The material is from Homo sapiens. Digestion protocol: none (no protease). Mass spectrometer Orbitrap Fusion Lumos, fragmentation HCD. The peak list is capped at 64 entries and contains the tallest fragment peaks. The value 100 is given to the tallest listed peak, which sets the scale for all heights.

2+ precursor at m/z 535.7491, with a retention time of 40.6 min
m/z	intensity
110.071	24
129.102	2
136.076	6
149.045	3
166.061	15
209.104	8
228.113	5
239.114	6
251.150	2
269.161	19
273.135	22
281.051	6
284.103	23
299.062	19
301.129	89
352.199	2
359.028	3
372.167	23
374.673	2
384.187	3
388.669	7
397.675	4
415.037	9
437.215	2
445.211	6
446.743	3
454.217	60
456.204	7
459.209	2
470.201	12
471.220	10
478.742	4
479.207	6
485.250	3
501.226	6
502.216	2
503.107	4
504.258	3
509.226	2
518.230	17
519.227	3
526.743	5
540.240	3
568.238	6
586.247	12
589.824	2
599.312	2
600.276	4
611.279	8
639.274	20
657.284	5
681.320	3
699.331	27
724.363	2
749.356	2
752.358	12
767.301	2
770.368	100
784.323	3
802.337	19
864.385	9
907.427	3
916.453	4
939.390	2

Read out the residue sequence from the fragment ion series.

The precursor ion at m/z 535.7491 carries charge 2+, so its neutral mass is 1069.484 Da.

We read the y series from the C-terminus, starting from water plus a proton (19.018):
y2 269.161: +250.143 = a mass that would fit H + L/I
y3 384.187: +115.026 = D
y4 471.220: +87.033 = S
y5 586.247: +115.027 = D
y6 699.331: +113.084 = L/I
y7 770.368: +71.037 = A
y8 907.427: +137.059 = H
Delta mass, final y ion to intact peptide (MH+): 163.06 = Y

b series read N-terminus first; origin at a proton (1.007):
b2 301.129: +300.122 = a mass that would fit H + Y, or N + W
b3 372.167: +71.038 = A
b4 485.250: +113.083 = L/I
b5 600.276: +115.026 = D
b7 802.337: +202.061 = a mass that would fit A + M, or C + V, or D + S
b8 939.390: +137.053 = H
(MH+ - H2O) less the final b ion: 113.09 = L/I

We match the spectrum to YHALDSDHL, calculated mass 1069.483 Da. Telling L from I takes more than these masses.

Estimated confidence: firm
Assigned peaks:
imm H 110.07
imm Y 136.08
int(HA) 209.10
y2-H2O 251.15
y2 269.16
a2 273.14
b2 301.13
b3 372.17
y3 384.19
int(HALD) 437.22
y8-H2O++ 445.21
y8++ 454.22
b8++ 470.20
y4 471.22
b4 485.25
precursor-H2O++ 526.74
y5-H2O 568.24
y5 586.25
b5 600.28
y6-H2O 681.32
y6 699.33
y7-H2O 752.36
y7 770.37
b7-H2O 784.32
b7 802.34
y8 907.43
b8 939.39